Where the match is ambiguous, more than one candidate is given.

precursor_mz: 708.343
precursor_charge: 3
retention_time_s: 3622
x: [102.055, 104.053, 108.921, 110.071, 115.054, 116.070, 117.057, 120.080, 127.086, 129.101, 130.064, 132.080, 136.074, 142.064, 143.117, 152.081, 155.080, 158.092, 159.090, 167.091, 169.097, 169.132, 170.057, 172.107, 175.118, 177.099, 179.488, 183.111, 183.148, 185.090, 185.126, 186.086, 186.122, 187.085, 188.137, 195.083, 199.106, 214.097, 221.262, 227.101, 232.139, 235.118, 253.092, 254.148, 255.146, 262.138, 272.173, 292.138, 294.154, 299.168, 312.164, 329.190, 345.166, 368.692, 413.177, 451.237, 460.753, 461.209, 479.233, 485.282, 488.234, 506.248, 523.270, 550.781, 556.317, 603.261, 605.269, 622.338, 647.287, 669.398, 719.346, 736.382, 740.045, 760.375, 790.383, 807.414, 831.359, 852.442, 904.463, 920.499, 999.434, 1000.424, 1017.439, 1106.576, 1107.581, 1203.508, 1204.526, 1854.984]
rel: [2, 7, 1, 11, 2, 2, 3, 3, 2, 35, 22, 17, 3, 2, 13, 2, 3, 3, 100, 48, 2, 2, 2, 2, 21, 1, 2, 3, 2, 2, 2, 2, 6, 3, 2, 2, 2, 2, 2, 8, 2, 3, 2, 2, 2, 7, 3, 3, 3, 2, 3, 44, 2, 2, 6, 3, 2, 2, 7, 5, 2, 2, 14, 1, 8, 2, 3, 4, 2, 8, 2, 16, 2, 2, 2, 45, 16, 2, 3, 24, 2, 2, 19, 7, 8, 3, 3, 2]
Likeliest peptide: MGSGKGSPEWWIANVH[Carbamidomethyl]PGR (fairly confident)
Modified residues: carbamidomethylation on H16; Calculated monoisotopic mass: 2122.0167 Da; Share of listed intensity explained: 64%; Bond coverage: 12 of 18; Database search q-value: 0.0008; Residues the ladder does not order: M1-K5, G6-S7, P8-E9
Labelled peaks:
102.055,imm E
104.053,imm M
110.071,imm H
127.086,int. PG-CO
155.080,int. PG
158.092,y1-NH3+
159.090,imm W
175.118,y1+
185.090,int. SP
185.126,int. IA
186.086,int. AN
186.122,int. GK
199.106,int. PE-CO
227.101,int. PE
232.139,y2+
262.138,y4++
292.138,int. H[Carbamidomethyl]P
294.154,int. VH[Carbamidomethyl]
299.168,int. IAN
312.164,y3-NH3+
329.190,y3+
368.692,y6++
413.177,int. PEW
460.753,y8++
461.209,b5+
479.233,int. ANVH[Carbamidomethyl]
506.248,y4-NH3+
523.270,y4+
605.269,b7+
622.338,y5+
719.346,y6-NH3+
736.382,y6+
790.383,y7-NH3+
807.414,y7+
831.359,b9+
920.499,y8+
999.434,b10-H2O+
1017.439,b10+
1106.576,y9+
1107.581,y9+ 13C
1203.508,b11+

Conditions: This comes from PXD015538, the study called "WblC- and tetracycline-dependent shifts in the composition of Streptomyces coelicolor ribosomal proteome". Species sampled: Streptomyces coelicolor A3(2). Conditions of this sample: strain: A3(2); material: 70S ribosome fraction; genotype: wild type; treatment: untreated. Cleaved with trypsin. Spectra from Q Exactive, fragmentation method HCD.